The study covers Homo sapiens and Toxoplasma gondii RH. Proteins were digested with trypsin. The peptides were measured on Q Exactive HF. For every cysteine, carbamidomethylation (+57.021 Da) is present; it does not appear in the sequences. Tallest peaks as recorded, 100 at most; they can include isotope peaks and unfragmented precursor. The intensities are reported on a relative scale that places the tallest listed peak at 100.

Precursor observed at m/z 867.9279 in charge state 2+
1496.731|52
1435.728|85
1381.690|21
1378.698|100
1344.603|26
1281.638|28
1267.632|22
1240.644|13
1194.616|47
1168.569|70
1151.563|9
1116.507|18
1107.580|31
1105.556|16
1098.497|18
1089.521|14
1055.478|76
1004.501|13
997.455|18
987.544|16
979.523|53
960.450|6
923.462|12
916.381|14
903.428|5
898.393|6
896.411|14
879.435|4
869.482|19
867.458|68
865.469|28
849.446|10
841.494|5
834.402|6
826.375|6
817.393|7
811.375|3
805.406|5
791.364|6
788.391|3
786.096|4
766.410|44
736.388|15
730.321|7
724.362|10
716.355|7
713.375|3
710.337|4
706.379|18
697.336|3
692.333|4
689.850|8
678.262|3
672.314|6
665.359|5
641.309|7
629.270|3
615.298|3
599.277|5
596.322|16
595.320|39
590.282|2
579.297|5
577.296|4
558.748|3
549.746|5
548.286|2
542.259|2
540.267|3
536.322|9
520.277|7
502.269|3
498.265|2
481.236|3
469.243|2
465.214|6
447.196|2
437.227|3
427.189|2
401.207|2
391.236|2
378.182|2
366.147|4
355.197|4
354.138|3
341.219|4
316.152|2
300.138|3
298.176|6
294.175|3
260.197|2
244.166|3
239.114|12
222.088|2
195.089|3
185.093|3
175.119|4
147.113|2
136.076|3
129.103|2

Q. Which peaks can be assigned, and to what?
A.
147.113	y1 +K
260.197	y2 +I
391.236	y3 +M
520.277	y4 +E
706.379	y6 +SV
1381.690	y13
1496.731	y14 +N[Deamidated]
817.393	y15++ +H
239.114	b2 +TH
354.138	b3 +N[Deamidated]
629.270	b6 +GAF
730.321	b7 +T
916.381	b9 +GE
1116.507	b11 +IS
558.748	b11++
1344.603	b13 +VE
129.103	y1-H2O
502.269	y4-H2O
1098.497	b11-H2O
549.746	b11-H2O++
599.277	b12-H2O++

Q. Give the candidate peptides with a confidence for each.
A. THN[Deamidated]GAFTGEISVEMIK
Chance of being right: 99%
Close rivals: n/a

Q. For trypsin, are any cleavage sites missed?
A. None were missed.

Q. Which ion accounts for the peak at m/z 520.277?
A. The peak at m/z 520.277 is the ion y4, which here means the last 4 residues (EMIK), charge 1+.